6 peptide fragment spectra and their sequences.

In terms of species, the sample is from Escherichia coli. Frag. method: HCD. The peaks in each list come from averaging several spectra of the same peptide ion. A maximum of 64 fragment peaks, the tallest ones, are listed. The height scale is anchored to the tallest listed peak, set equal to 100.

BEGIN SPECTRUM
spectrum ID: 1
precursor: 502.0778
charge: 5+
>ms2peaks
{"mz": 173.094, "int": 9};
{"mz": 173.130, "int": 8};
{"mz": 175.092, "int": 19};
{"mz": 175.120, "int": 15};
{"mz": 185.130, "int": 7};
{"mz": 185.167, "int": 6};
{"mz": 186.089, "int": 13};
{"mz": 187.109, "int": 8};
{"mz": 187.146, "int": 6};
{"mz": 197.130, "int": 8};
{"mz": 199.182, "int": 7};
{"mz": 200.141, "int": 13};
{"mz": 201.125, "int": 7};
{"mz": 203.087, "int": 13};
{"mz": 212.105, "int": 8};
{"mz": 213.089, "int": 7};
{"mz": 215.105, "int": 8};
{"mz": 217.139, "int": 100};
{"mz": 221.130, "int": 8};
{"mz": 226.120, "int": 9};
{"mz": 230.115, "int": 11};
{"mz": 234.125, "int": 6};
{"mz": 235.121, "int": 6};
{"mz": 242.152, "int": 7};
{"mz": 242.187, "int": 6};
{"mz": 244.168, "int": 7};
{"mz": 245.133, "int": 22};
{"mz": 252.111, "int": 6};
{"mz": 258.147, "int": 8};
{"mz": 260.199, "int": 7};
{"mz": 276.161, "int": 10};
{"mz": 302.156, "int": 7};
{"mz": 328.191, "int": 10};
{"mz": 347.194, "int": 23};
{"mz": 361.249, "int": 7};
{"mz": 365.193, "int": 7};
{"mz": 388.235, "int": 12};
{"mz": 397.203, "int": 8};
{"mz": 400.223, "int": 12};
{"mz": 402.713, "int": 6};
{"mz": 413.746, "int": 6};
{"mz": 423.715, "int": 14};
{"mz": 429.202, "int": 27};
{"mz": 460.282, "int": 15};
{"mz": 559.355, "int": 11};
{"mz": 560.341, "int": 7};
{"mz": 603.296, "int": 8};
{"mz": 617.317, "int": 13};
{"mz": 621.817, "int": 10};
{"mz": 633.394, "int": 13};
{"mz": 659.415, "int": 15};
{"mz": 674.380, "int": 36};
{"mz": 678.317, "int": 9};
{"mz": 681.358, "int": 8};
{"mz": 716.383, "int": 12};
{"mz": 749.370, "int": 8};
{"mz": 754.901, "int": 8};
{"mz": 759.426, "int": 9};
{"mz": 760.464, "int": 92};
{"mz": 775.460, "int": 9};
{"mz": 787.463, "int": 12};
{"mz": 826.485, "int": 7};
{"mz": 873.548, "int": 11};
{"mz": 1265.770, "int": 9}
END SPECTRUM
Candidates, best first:
#1 AMVAGTLANFQHPTLKHNLTTLK: probable
From protein: Iron-sulfur cluster carrier protein (mrp, P0AF08); Position in protein: 15-37; Residues whose order the peaks leave open: A1-M2, A4-H12, P13-K16, H17-T20, L22-K23
Fragment annotation:
175.092	a2
203.087	b2
242.187	y2-18
260.199	y2
302.156	b3
361.249	y3
413.746	y7^2
633.394	y11^2
826.485	y7
1265.770	y11

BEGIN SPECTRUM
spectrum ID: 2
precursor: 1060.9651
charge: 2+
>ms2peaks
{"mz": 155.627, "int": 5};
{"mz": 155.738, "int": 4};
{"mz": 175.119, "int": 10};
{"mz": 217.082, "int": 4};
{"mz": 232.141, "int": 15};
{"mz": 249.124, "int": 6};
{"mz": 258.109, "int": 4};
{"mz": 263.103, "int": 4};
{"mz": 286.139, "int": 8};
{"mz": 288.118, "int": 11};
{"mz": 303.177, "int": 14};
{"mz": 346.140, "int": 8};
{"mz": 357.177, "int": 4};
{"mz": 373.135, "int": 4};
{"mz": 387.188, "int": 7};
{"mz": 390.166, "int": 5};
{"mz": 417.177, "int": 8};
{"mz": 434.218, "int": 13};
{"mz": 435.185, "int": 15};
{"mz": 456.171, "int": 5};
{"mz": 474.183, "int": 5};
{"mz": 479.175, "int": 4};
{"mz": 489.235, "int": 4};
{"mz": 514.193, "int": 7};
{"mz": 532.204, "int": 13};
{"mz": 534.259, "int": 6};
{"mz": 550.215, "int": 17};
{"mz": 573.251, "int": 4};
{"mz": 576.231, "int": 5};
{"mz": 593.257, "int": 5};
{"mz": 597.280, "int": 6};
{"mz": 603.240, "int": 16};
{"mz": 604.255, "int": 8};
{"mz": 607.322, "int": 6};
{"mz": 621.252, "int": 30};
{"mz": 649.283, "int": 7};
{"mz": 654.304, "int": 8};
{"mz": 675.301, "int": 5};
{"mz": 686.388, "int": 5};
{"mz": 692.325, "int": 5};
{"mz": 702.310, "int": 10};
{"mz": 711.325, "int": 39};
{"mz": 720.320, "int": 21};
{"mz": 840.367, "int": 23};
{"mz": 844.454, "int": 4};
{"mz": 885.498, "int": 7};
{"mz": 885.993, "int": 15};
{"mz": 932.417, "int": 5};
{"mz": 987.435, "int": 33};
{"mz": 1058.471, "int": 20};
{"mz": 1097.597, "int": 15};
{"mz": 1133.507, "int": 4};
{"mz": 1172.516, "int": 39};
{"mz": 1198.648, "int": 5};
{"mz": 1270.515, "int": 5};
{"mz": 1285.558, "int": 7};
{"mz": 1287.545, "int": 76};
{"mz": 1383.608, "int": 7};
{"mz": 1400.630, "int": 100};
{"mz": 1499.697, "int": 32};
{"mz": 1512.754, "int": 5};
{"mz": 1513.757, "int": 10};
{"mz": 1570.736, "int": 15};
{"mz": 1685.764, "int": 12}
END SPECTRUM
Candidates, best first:
#1 ADFTDAVIDN[Deamidated]AFEGGYMAGR: secure
From protein: HTH-type transcriptional repressor PurR (purR, P0ACP7); Position in protein: 152-171; Residues whose order the peaks leave open: A1-T4, I8-N10
Fragment annotation:
175.119	y1
232.141	y2
286.139	int DAV
288.118	int TDA
303.177	y3
387.188	int TDAV
417.177	b4-18
434.218	y4
435.185	b4
479.175	int DFTD
532.204	b5-18
550.215	b5
593.257	a6
597.280	y5
603.240	b6-18
621.252	b6
654.304	y6
692.325	a7
702.310	b7-18
711.325	y7
720.320	b7
840.367	y8
987.435	y9
1058.471	y10
1270.515	y12-18
1383.608	y13-18

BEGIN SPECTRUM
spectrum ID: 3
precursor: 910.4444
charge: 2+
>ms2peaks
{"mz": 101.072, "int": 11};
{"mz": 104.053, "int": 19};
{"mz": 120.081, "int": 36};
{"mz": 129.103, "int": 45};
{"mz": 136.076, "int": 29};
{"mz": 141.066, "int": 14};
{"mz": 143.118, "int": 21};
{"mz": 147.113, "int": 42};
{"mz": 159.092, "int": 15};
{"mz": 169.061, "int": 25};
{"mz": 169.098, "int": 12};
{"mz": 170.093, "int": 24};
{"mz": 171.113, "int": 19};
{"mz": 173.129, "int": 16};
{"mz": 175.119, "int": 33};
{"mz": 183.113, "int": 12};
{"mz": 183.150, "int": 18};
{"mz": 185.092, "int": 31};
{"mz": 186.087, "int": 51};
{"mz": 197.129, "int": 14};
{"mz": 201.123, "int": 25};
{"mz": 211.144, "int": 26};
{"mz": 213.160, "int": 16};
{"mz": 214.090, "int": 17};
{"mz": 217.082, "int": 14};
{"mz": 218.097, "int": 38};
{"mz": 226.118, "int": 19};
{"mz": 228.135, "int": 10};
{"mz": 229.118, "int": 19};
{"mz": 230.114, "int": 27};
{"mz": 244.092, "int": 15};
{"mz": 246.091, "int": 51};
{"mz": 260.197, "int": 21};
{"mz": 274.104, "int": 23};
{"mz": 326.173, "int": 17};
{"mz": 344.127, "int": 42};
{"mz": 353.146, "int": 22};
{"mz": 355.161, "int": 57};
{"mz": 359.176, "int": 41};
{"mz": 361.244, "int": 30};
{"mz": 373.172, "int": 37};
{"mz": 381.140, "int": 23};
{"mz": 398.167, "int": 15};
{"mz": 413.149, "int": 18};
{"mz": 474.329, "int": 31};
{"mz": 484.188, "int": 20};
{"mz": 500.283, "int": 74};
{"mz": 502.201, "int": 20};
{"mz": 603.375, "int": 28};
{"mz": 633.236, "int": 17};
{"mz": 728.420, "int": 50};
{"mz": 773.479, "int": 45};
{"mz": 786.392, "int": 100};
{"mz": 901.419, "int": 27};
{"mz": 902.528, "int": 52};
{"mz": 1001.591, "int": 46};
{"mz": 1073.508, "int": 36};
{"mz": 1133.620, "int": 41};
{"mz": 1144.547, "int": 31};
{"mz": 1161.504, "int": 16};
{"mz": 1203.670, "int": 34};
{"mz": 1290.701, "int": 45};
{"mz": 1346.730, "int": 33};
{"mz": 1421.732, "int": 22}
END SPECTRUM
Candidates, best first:
#1 AN[Deamidated]PDMSAMVEGIELTLK: secure
From protein: Protein GrpE (grpE, P09372); Position in protein: 112-128; Residues whose order the peaks leave open: A1-D4, A7-M8, G11-I12
Fragment annotation:
104.053	immonium M
129.103	y1-18
147.113	y1
169.061	b2-18
260.197	y2
344.127	int PDM
361.244	y3
381.140	b4-18
474.329	y4
502.201	int PDMSA
603.375	y5
633.236	int PDMSAM
773.479	y7
902.528	y8
1001.591	y9
1203.670	y11
1290.701	y12
1421.732	y13

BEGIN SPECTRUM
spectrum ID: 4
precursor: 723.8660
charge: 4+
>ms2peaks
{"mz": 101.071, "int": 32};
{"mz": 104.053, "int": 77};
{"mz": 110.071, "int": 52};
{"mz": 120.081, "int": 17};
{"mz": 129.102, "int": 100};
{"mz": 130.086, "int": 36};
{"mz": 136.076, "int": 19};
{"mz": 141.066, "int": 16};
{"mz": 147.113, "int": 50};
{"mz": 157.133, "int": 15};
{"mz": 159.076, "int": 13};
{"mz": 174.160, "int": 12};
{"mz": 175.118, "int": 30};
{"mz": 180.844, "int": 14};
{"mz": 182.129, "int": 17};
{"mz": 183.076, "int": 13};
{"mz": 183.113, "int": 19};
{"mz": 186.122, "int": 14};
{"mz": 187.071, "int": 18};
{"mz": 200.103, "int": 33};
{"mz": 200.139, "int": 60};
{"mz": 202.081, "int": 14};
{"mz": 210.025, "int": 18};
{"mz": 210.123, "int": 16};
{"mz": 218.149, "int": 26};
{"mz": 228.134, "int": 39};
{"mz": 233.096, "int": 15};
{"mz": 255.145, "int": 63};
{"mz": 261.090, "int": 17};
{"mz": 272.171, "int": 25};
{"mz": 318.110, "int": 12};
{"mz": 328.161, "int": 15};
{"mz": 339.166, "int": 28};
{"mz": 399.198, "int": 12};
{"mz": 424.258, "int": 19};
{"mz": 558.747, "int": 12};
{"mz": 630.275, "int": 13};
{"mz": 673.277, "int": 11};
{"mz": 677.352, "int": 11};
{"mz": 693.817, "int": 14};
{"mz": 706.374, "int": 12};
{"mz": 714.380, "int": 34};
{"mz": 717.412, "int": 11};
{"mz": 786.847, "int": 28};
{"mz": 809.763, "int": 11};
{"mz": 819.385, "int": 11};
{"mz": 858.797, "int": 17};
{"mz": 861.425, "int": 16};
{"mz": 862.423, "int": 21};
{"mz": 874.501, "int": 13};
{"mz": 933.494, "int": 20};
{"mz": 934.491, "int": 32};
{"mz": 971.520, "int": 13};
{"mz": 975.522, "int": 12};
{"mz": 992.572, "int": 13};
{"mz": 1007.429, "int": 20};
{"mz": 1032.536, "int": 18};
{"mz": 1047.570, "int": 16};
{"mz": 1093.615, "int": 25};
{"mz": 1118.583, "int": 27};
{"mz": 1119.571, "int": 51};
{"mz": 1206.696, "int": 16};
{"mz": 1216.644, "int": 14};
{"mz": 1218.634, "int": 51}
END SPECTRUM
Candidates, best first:
#1 ADMFGDRVDHGGSIN[Deamidated]ILTSHRPSPLAK: probable
From protein: Probable dimethyl sulfoxide reductase chain YnfF (ynfF, P77783); Position in protein: 767-793; Residues whose order the peaks leave open: A1-D2, F4-D9, H10-S13, I14-I16, S19-L25
Fragment annotation:
104.053	immonium M
110.071	immonium H
120.081	immonium F
129.102	y1-18
130.086	y1-17
147.113	y1
159.076	a2
187.071	b2
200.139	y2-18
202.081	int GGS
218.149	y2
318.110	b3
673.277	b13^2
677.352	y25^4
934.491	y18-18^2
975.522	y9-17
992.572	y9
1007.429	b9
1093.615	y10
1206.696	y11

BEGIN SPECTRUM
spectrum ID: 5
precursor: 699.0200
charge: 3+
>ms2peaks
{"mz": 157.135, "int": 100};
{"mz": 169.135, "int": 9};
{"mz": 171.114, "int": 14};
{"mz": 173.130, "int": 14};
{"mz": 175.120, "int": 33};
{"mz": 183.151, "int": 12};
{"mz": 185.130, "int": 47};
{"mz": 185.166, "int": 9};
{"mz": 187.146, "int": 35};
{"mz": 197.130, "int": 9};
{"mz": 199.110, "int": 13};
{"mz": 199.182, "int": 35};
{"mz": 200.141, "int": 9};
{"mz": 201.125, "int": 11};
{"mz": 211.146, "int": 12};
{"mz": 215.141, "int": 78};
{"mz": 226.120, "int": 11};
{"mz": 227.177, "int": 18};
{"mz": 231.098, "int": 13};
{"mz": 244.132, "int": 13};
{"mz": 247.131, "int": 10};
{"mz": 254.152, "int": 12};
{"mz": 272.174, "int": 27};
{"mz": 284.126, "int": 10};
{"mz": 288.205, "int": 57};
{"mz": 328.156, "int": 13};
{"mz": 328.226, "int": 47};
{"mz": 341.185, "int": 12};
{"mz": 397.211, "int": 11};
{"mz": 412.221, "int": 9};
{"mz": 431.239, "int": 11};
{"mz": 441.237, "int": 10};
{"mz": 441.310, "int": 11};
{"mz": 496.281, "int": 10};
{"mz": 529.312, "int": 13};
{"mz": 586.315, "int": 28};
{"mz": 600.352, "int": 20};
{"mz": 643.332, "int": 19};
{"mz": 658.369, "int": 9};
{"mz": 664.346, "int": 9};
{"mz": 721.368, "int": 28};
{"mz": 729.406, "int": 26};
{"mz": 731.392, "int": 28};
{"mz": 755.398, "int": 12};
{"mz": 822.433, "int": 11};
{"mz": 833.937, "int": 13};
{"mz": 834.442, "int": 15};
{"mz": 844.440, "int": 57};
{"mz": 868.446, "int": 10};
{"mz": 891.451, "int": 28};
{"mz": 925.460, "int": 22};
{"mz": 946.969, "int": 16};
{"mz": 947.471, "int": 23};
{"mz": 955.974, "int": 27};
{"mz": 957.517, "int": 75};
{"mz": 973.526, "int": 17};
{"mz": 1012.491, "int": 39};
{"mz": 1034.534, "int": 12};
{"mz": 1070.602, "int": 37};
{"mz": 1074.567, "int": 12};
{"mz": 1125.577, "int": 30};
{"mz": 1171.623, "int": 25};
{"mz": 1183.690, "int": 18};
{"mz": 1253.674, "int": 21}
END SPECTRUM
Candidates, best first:
#1 ALEN[Deamidated]GEQVKLSGFGNFDLR: secure
From protein: Integration host factor subunit alpha (ihfA, P0A6X7); Position in protein: 37-55; Residues whose order the peaks leave open: A1-L2, G5-V8, N15-D17
Fragment annotation:
157.135	a2
175.120	y1
185.130	b2
288.205	y2
664.346	y5
721.368	y6
833.937	y15^2
834.442	y15^2 iso1
868.446	y7
891.451	y16^2
925.460	y8
946.969	y17-18^2
947.471	y17-18^2 iso1
955.974	y17^2
1012.491	y9
1125.577	y10
1253.674	y11

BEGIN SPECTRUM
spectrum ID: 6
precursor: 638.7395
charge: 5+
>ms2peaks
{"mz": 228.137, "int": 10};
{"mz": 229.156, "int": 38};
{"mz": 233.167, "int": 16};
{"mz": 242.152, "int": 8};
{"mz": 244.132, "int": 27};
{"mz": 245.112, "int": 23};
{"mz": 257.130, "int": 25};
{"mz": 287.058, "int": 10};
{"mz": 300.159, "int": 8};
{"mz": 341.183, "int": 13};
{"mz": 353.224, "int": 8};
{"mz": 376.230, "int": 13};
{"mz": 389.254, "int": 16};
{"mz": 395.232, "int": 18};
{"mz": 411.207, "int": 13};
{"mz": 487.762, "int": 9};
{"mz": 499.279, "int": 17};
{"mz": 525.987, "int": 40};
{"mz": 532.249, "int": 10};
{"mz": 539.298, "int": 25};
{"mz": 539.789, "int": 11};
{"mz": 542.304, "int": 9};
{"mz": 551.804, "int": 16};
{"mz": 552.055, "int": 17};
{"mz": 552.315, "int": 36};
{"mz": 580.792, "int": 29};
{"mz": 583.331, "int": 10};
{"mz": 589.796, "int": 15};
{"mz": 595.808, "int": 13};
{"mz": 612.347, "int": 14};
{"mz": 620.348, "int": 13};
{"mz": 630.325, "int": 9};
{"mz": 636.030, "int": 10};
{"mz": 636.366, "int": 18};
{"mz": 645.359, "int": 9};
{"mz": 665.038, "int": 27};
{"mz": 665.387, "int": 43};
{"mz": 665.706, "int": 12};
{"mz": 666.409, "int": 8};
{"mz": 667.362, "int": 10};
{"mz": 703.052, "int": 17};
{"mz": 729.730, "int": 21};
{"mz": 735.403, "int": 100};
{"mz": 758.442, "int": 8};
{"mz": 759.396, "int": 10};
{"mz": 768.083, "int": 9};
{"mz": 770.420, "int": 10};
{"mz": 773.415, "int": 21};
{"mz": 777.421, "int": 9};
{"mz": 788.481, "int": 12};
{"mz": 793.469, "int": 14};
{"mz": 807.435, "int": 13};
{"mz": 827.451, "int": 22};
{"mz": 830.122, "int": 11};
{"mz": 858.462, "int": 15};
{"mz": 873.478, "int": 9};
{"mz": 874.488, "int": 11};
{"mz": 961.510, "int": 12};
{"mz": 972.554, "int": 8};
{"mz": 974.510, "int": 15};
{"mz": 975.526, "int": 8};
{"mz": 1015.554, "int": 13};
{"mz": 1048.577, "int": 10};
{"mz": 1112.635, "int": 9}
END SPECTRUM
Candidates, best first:
#1 AIMASDLGLNPNSAGSDIRVPLPPLTEERR: probable
From protein: Ribosome-recycling factor (frr, P0A805); Position in protein: 81-110; Residues whose order the peaks leave open: A1-L7, G8-L9, G15-D17, I18-L22, P23-R30
Fragment annotation:
499.279	y8^2
525.987	y13^3
612.347	y16^3
636.030	y17^3
636.366	y17^3 iso1
665.038	y18^3
703.052	y19^3
735.403	y20^3
773.415	y21^3
788.481	y13^2
830.122	y23^3